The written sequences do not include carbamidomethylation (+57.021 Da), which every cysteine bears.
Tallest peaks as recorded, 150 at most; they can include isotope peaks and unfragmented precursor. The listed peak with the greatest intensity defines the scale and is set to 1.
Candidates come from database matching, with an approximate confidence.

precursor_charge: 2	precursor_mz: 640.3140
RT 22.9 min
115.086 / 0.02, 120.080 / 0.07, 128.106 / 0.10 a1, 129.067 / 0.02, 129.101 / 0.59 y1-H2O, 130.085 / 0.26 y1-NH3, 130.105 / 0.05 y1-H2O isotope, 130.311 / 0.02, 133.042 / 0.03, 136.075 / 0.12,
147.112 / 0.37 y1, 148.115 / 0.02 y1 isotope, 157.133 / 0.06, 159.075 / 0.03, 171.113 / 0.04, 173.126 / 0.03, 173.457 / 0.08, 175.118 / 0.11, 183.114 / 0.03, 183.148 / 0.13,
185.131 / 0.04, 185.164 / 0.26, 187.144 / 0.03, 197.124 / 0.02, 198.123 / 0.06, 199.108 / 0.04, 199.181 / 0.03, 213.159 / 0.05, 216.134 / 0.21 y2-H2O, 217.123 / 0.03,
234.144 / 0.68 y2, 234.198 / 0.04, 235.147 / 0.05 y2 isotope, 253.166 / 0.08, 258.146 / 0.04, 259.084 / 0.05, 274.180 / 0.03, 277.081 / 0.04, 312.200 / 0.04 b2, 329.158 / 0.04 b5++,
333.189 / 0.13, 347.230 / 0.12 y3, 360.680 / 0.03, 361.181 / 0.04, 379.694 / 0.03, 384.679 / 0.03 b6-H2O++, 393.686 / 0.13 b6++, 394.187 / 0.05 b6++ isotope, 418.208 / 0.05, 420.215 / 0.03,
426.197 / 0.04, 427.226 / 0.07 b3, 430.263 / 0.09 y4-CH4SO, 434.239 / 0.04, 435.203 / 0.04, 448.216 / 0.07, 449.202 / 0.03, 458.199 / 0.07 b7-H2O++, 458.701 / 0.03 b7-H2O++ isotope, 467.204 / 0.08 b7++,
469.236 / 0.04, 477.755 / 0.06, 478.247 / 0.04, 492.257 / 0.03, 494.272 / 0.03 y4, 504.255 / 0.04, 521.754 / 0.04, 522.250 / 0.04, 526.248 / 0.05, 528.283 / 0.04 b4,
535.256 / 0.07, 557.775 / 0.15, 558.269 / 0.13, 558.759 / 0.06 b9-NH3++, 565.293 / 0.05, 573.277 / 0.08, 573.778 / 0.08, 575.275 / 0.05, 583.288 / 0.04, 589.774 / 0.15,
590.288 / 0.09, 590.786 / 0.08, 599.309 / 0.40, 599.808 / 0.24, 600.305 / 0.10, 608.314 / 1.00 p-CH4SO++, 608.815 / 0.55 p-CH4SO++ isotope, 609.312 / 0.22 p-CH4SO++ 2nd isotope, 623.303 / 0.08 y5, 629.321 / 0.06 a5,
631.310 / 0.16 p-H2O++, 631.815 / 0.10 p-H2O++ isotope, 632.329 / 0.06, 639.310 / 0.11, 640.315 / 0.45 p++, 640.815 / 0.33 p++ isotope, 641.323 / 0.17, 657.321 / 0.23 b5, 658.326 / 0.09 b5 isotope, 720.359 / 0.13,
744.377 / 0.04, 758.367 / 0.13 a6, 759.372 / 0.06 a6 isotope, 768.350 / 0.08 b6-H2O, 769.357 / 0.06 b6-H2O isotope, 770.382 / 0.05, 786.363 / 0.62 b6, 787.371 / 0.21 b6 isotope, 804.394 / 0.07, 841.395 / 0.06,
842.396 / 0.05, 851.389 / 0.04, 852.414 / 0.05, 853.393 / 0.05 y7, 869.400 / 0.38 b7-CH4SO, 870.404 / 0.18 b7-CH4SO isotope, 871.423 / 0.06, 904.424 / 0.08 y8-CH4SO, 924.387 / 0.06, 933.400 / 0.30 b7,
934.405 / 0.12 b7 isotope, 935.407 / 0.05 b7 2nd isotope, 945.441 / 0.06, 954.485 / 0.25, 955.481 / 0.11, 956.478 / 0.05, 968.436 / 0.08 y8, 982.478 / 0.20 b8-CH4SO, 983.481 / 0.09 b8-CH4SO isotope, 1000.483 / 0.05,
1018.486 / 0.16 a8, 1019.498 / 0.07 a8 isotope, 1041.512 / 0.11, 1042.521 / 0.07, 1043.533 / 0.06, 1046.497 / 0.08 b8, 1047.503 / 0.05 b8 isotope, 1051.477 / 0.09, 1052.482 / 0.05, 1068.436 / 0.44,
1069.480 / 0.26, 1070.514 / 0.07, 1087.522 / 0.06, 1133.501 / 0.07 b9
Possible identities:
- (+42.01)-LRDTEEM(+15.99)LSK	likely, 80%
Measured neutral mass: 1278.613 Da

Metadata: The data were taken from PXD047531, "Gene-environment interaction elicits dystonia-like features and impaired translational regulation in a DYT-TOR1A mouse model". organism=Mus musculus. The sample: material: cerebral cortex; treatment: naive (no nerve injury); fraction: 5. Proteins were proteolysed with trypsin. MS/MS on Orbitrap Fusion, fragmentation by HCD.